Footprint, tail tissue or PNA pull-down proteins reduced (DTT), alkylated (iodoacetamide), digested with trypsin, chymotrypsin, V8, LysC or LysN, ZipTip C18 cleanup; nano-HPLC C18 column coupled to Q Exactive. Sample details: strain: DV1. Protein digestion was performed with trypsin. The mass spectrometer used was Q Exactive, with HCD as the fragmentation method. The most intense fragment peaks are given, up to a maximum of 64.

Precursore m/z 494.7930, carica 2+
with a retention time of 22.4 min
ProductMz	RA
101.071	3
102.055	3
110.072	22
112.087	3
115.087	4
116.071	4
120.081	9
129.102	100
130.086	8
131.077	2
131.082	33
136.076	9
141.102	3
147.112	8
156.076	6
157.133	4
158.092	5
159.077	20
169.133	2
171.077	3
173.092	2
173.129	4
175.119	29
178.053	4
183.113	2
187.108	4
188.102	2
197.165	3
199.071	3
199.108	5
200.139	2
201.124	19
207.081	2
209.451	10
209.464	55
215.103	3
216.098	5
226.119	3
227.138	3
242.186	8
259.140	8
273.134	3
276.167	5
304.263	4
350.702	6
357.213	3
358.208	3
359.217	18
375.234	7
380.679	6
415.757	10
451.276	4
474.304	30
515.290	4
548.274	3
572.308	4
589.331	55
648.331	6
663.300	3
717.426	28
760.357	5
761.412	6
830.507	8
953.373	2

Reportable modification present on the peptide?
No modification to report.

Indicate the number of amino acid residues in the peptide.
It contains 9 residues.

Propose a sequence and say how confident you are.
SALKDVVTR
Confidence: 0.99

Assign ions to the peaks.
589.331 y_5 | 131.082 a_2 | 474.304 y_4 | 175.119 y_1 | 717.426 y_6 | 159.077 b_2 | 201.124 int VT | 359.217 y_6^2 | 415.757 y_7^2 | 830.507 y_7 | 242.186 int LK | 259.140 y_2-NH3 | 375.234 y_3 | 350.702 y_6-NH3^2 | 158.092 y_1-NH3 | 276.167 y_2 | 572.308 y_5-NH3 | 173.129 int VT-CO | 187.108 int DV-CO | 451.276 y_8^2 | 358.208 y_3-NH3 | 357.213 b_7^2 | 112.087 imm R-NH3 | 215.103 int DV | 183.113 int VT-H2O